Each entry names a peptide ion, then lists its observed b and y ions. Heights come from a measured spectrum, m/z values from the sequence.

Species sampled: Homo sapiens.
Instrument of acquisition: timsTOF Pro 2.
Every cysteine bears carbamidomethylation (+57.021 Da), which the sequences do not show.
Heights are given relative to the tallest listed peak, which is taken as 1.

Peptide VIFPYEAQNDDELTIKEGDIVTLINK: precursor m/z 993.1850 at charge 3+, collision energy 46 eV
```text
360.228 ... 0.44 b3
588.372 ... 0.56 y5
687.440 ... 0.54 y6
722.424 ... 0.59 y13²⁺
749.387 ... 0.37 b6
800.524 ... 0.50 y7
820.424 ... 0.15 b7
843.488 ... 0.63 y15²⁺
901.001 ... 0.84 y16²⁺
972.572 ... 0.48 y9
1015.536 ... 0.07 y18²⁺
1062.526 ... 0.37 b9
1079.566 ... 0.28 y19²⁺
1101.615 ... 0.29 y10
1115.084 ... 0.44 y20²⁺
1179.605 ... 0.91 y21²⁺
1195.592 ... 0.44 b21²⁺
1229.710 ... 0.08 y11
1261.137 ... 1.00 y22²⁺
1302.658 ... 0.52 b23²⁺
1309.663 ... 0.83 y23²⁺
1383.198 ... 0.52 y24²⁺
```

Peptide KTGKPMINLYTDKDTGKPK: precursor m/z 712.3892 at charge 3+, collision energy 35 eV
```text
244.166 ... 0.80 y2
415.266 ... 0.64 b4
530.330 ... 0.39 y5
645.357 ... 0.63 y6
690.362 ... 0.11 y12²⁺
870.487 ... 1.00 b8
946.501 ... 0.57 b17²⁺
989.526 ... 0.36 y9
```

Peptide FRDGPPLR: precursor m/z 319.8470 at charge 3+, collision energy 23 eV
```text
287.143 ... 0.81 b5²⁺
288.203 ... 0.85 y2
327.682 ... 0.09 y6²⁺
385.256 ... 0.70 y3
392.211 ... 0.80 b7²⁺
419.204 ... 0.91 b3
476.225 ... 0.92 b4
482.309 ... 1.00 y4
539.330 ... 0.76 y5
```